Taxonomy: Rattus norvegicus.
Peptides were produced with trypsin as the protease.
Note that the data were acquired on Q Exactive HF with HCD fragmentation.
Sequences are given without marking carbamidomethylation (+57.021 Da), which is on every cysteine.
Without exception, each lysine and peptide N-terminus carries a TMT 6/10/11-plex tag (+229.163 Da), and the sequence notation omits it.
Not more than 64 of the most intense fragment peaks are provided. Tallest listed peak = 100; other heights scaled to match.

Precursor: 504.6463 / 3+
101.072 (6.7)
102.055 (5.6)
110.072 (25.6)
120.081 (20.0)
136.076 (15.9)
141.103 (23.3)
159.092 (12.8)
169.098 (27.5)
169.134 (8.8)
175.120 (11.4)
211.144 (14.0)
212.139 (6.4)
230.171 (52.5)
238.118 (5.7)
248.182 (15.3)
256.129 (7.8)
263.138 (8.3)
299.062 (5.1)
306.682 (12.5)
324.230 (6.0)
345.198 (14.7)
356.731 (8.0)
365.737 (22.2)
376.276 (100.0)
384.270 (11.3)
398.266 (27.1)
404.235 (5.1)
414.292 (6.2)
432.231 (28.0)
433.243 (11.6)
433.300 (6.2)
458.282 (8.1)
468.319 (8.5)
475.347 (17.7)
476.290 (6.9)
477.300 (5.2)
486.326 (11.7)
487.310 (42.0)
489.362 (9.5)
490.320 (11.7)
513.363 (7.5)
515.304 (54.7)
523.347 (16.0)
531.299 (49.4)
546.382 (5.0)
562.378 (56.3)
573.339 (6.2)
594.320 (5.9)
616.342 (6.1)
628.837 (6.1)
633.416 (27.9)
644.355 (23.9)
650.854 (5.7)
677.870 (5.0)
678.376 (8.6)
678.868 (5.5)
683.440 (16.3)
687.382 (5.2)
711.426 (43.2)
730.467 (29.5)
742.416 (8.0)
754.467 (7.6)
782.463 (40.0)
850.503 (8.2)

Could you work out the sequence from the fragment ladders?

The precursor, m/z 504.6463 with charge state 3+, has neutral mass 1510.917 Da.

y ladder from the C-terminus, baseline water + proton = 19.018:
y1 376.276: +357.258 = K(+229.16)
y2 475.347: +99.071 = V
y3 562.378: +87.031 = S
y4 633.416: +71.038 = A
y5 730.467: +97.051 = P
Difference between MH+ and the last y ion: 781.46 = a gap of unknown composition

b series, read from the N-terminus, beginning at a proton (1.007):
b1 345.198: +344.191 = D with the terminal +229.16
b2 458.282: +113.084 = L/I
b3 515.304: +57.022 = G
b5 711.426: +196.122 = a gap (could be P + V, in either order)
b6 782.463: +71.037 = A

So far the sequence reads DLG<196.122>APASVK, with masses in place of the unread parts. Each L may be isoleucine.

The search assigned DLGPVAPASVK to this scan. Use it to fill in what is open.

196.122 Da is PV, whose residues add up to 196.121.
Whole peptide: calculated 1510.912 Da, measured 1510.917.

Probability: 99%
Explained peaks: {"internal AP-CO": 141.103, "internal AP": 169.098, "intact tag": 230.171, "internal PAS-H2O": 238.118, "internal PAS": 256.129, "b1": 345.198, "y5-H2O++": 356.731, "y5++": 365.737, "y1": 376.276, "b2": 458.282, "y2": 475.347, "a3": 487.310, "b3": 515.304, "y3": 562.378, "y4": 633.416, "b5": 711.426, "y5": 730.467, "a6": 754.467, "b6": 782.463}